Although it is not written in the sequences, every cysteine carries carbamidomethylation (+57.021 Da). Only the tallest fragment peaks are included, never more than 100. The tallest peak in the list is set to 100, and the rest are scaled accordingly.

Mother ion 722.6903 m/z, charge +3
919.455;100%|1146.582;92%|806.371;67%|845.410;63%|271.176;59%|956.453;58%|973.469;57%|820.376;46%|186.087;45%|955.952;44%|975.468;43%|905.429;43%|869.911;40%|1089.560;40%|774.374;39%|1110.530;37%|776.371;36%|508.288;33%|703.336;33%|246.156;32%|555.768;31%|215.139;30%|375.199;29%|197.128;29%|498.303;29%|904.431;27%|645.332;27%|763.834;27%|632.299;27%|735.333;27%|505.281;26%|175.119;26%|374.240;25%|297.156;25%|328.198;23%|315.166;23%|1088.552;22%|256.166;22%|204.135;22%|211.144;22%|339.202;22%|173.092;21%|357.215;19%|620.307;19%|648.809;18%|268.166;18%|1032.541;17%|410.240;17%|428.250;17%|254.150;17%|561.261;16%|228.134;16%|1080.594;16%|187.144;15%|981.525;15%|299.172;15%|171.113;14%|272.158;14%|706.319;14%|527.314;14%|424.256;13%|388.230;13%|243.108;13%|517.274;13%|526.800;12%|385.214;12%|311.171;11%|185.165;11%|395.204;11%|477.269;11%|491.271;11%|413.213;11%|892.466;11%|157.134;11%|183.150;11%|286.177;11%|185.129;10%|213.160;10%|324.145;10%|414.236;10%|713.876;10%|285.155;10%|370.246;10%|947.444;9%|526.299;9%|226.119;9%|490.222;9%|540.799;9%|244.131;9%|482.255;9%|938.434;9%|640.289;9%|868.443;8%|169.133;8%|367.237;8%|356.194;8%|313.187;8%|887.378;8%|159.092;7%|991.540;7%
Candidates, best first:
* AAITAVLDDWHQAAAAADEAR 99%
Elemental formula: C93H144N28O32; Calculated monoisotopic mass: 2165.0501 Da; Precursor error: -0.5 ppm; Share of listed intensity explained: 38%; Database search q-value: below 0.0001; Taxon: Myxococcus xanthus; Stretches of unproven order: A1-I3
Labelled peaks:
* 159.092 = imm. W
* 175.119 = y1
* 246.156 = y2
* 256.166 = b3
* 268.166 = AIT-H2O internal
* 285.155 = AAAA internal
* 286.177 = AIT internal
* 339.202 = b4-H2O
* 357.215 = b4
* 375.199 = y3
* 410.240 = b5-H2O
* 428.250 = b5
* 490.222 = y4
* 527.314 = b6
* 555.768 = y11²⁺
* 561.261 = y5
* 632.299 = y6
* 640.289 = y12-NH3²⁺
* 648.809 = y12²⁺
* 703.336 = y7
* 706.319 = y13²⁺
* 763.834 = y14²⁺
* 774.374 = y8
* 820.376 = y15²⁺
* 845.410 = y9
* 869.911 = y16²⁺
* 905.429 = y17²⁺
* 947.444 = y18-NH3²⁺
* 955.952 = y18²⁺
* 956.453 = y18²⁺+i
* 973.469 = y10
* 1110.530 = y11
Probably co-isolated: GAGLGGILADDMGLGK [z=2] - b3 186.087, y2 204.135, b4 299.172, b5 356.194, y4 374.240, b6 413.213, y5 505.281, b7 526.299, y6 620.307, y7 735.333, y8 806.371, y9 919.455, y10 1032.541, y11 1089.560, y12 1146.582

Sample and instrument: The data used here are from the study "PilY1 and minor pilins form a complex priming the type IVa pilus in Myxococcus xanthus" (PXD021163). The sample analysed here came from Myxococcus xanthus DK 1622. Conditions of this sample: strain: DK1622 derivative. Proteins were cut into peptides with trypsin. The mass spectrometer was Q Exactive.